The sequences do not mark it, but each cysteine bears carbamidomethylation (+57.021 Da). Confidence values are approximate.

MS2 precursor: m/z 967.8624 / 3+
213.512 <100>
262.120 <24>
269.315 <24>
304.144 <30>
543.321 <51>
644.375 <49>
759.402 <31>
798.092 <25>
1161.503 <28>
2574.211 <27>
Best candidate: KFGGIDILVNNASAISLTNTLDTPTK[Acetyl]R
How sure: 60%
Not ruled out: something else 40%
Neutral mass: 2900.565 Da
Ions assigned: 543.321 is y4; 644.375 is y5; 759.402 is y6; 262.120 is int(FGG)

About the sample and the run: The sample originates from Homo sapiens. Conditions of this sample: strain: SGBS; material: differentiating adipocytes (cells); treatment: adipogenic differentiation; extract: acetyl-lysine immunoaffinity enriched peptides. Cleavage enzyme: trypsin. Instrument = Q Exactive HF.